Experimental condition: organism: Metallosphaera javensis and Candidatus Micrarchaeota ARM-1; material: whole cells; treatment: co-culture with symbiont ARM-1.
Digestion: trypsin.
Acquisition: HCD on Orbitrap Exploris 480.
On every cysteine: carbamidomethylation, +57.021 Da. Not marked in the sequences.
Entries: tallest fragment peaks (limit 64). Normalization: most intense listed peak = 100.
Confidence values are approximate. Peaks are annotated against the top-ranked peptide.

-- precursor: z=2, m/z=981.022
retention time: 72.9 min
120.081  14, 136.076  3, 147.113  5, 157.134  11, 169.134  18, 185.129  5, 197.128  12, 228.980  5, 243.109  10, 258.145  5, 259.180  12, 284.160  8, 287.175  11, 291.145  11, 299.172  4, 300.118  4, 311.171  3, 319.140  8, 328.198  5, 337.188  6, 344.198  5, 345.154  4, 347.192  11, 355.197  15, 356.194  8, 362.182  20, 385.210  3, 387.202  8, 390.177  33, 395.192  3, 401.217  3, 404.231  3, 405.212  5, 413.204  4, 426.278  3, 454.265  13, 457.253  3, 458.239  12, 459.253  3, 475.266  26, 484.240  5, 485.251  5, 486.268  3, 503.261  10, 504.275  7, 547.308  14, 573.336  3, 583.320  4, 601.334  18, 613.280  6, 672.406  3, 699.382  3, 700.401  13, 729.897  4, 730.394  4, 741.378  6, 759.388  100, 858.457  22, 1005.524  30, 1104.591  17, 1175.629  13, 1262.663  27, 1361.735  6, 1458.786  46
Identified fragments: y7 at 759.388, y14 at 1458.786, y9 at 1005.524, y12 at 1262.663, a6 at 475.266, y8 at 858.457, int. PV-CO at 169.134, int. PVSAVF at 601.334, y10 at 1104.591, int. PVSA at 355.197, y5 at 547.308, imm. F at 120.081, y11 at 1175.629, int. PVSAV at 454.265, int. PV at 197.128, a2 at 157.134, y3 at 347.192, b6 at 503.261, int. PVS at 284.160, b5 at 356.194, int. GGGF at 319.140, int. PDSIAE at 613.280, y13 at 1361.735, y7-H2O at 741.378, int. PDSIA at 484.240, a5 at 328.198, y2-H2O at 258.145, int. SAVF at 405.212, b6-H2O at 485.251, int. FPV at 344.198, y1 at 147.113, b2 at 185.129, y14++ iso1 at 730.394, int. PDSI at 413.204, b4 at 299.172, int. PDS at 300.118, y14++ at 729.897, int. GFPV at 401.217, b8 at 699.382
ID: AIGGGFPVSAVFVPDSIAEK
Match probability: 0.99
Alternative assignments: none in contention
Modified residues: none
Molecular formula: C91H141N21O27
Calculated monoisotopic mass: 1960.0306 Da
Matched intensity: 74%
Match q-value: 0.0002
Neutral mass: 1960.029 Da
Order taken from the database: A1-I2, P14-D15, S16-I17, A18-E19